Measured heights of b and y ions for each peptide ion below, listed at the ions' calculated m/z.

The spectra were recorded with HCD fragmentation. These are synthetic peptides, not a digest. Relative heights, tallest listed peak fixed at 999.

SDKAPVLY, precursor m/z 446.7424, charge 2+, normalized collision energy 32
182.081 999 = y1
203.066 30 = b2
250.129 50 = b5++
295.165 200 = y2
299.663 10 = b6++
331.161 100 = b3
402.198 420 = b4
491.286 30 = y4
499.251 130 = b5
598.320 619 = b6
690.419 30 = y6
711.404 130 = b7

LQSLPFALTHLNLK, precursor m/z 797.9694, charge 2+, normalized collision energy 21
147.113 30 = y1
242.150 300 = b2
260.197 30 = y2
329.182 230 = b3
374.240 50 = y3
442.266 220 = b4
487.324 40 = y4
577.340 120 = y10++
624.383 50 = y5
633.882 80 = y11++
668.375 40 = b12++
677.398 250 = y12++
724.917 30 = b13++
725.430 110 = y6
741.427 60 = y13++
757.424 30 = b7
838.515 80 = y7
870.508 10 = b8
909.552 50 = y8
1056.620 30 = y9
1153.673 999 = y10
1266.757 40 = y11
1335.742 20 = b12
1353.789 210 = y12

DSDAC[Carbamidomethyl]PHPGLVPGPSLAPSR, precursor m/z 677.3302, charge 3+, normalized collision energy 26
175.119 20 = y1
203.066 20 = b2
318.093 80 = b3
359.204 70 = y3
364.208 260 = y7++
389.130 30 = b4
392.719 50 = y8++
430.241 80 = y4
441.246 999 = y9++
490.780 30 = y10++
525.719 40 = b10++
543.325 30 = y5
549.161 20 = b5
575.253 40 = b11++
630.357 80 = y6
692.888 50 = y14++
727.410 140 = y7
741.415 80 = y15++
783.273 50 = b7
784.431 170 = y8
821.430 120 = y16++
836.393 40 = b17++
856.949 90 = y17++
881.484 370 = y9
914.462 150 = y18++
957.978 20 = y19++
1050.431 100 = b10
1149.499 490 = b11
1247.711 30 = y13
1303.574 30 = b13

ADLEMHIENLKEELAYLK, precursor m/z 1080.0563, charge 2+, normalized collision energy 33
147.113 370 = y1
260.197 420 = y2
300.155 300 = b3
423.260 549 = y3
429.198 420 = b4
494.297 400 = y4
560.238 140 = b5
647.827 30 = b11++
697.297 999 = b6
712.348 140 = b12++
736.424 180 = y6
776.869 220 = b13++
800.441 519 = y13++
810.381 599 = b7
833.411 190 = b14++
865.467 190 = y7
865.961 300 = y14++
868.930 190 = b15++
930.482 110 = y15++
939.424 360 = b8
950.461 190 = b16++
987.024 390 = y16++
993.562 260 = y8
1007.004 110 = b17++
1044.538 50 = y17++
1053.467 360 = b9
1106.646 120 = y9
1166.551 669 = b10
1220.688 200 = y10
1294.646 70 = b11
1349.731 539 = y11
1462.815 430 = y12
1552.731 120 = b13
1599.874 250 = y13
1665.815 60 = b14
1730.915 70 = y14
1736.852 140 = b15
1859.957 30 = y15
1899.916 60 = b16

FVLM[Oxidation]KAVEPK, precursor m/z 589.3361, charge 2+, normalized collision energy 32
147.113 120 = y1
244.166 999 = y2
247.144 509 = b2
336.208 20 = y6++
360.228 120 = b3
373.208 70 = y3
409.726 90 = y7++
466.268 430 = y8++
472.277 70 = y4
507.264 90 = b4
515.802 160 = y9++
543.314 190 = y5
635.359 30 = b5
671.409 290 = y6
706.396 90 = b6
805.464 70 = b7
818.444 200 = y7
931.528 360 = y8
934.507 160 = b8

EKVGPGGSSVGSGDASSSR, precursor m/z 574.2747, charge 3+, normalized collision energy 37
175.119 100 = y1
258.145 50 = b2
262.151 50 = y2
349.183 170 = y3
357.213 80 = b3
400.201 20 = b9++
414.235 40 = b4
436.215 500 = y4
478.246 20 = b11++
507.252 829 = y5
622.279 300 = y6
625.330 30 = b7
643.305 20 = b15++
654.295 20 = y15++
679.301 529 = y7
712.362 30 = b8
766.333 300 = y8
799.394 130 = b9
823.354 999 = y9
898.463 30 = b10
922.422 70 = y10
955.484 20 = b11
1009.454 20 = y11
1210.529 10 = y14